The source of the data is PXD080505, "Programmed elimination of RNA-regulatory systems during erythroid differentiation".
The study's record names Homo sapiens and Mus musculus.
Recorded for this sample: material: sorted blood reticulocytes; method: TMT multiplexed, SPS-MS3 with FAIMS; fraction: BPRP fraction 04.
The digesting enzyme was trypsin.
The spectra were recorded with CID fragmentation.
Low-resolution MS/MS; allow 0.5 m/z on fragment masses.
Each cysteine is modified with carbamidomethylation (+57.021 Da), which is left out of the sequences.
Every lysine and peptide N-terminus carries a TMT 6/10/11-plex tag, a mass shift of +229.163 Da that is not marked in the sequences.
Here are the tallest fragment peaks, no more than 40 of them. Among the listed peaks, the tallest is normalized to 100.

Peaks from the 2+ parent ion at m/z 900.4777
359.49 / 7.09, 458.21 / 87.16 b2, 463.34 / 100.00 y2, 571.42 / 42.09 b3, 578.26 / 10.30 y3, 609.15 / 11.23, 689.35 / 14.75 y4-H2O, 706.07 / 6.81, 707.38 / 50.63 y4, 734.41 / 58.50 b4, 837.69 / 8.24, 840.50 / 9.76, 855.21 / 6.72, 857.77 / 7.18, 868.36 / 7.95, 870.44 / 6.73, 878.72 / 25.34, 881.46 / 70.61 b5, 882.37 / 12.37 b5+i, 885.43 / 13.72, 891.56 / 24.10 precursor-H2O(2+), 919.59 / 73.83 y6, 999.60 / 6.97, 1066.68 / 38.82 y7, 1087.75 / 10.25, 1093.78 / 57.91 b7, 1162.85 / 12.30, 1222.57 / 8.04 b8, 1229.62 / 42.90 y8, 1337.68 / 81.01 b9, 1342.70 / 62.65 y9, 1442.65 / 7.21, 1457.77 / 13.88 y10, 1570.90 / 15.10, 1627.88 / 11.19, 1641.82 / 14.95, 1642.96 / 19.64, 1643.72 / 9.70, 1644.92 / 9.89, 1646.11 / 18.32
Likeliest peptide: LDIYFPDEDSK, 99%
Elemental formula: C77[13C]8H128N14[15N]2O26
Calculated monoisotopic mass: 1798.9395 Da
Matched intensity: 78%
Bond coverage: 8 of 10
Neutral mass: 1798.941 Da
Stretches of unproven order: P6-D7, S10-K11